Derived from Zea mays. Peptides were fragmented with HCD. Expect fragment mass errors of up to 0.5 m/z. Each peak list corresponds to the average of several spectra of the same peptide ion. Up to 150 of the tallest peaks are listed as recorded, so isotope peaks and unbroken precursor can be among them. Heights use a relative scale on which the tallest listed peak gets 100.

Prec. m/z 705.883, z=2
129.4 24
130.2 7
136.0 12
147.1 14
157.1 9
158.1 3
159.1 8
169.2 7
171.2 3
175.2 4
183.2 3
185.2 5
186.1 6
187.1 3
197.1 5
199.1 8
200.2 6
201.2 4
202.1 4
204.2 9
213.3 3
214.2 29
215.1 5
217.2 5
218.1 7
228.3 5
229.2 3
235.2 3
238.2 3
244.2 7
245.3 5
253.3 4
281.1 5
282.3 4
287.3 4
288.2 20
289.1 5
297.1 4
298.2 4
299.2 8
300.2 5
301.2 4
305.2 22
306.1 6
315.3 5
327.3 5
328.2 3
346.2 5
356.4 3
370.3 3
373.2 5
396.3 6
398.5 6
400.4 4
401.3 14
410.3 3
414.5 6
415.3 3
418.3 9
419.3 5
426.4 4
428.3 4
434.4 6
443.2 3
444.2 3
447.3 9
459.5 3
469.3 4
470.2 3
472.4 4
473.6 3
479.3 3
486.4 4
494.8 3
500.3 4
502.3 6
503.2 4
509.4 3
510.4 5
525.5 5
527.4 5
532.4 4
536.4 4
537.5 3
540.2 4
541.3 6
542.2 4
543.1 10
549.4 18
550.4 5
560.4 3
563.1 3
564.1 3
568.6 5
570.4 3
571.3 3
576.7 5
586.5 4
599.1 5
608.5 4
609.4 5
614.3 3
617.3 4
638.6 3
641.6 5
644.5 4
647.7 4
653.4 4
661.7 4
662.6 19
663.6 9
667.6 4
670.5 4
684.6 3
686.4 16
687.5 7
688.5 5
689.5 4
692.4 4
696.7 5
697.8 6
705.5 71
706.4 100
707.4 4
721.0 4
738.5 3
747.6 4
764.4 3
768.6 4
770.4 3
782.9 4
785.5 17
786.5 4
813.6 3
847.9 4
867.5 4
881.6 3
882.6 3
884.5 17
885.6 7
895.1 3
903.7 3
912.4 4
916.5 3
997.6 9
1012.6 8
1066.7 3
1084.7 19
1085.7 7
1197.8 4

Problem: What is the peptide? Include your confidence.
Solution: VNISLVVHDSEAK (confidence 0.99)

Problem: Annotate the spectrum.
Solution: y1 = 147.1 | y2 = 218.1 | y5 = 549.4 | y6 = 686.4 | y7 = 785.5 | y8 = 884.5 | y9 = 997.6 | y10 = 1084.7 | y10++ = 543.1 | b2 = 214.2 | b3 = 327.3 | b5 = 527.4 | y8-NH3 = 867.5 | b2-NH3 = 197.1 | b4-H2O = 396.3 | b5-H2O = 509.4 | b5-NH3 = 510.4 | b6-H2O = 608.5 | b6-NH3 = 609.4 | a2 = 186.1 | a3 = 299.2 | y5 iso1 = 550.4 | y6 iso1 = 687.5 | y7 iso1 = 786.5 | y8 iso1 = 885.6 | y10 iso1 = 1085.7

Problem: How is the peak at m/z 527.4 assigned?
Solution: m/z: 527.4 | Ion: b5 | Description: the first 5 residues (VNISL), charge 1+

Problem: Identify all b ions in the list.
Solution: b2, b3 and b5.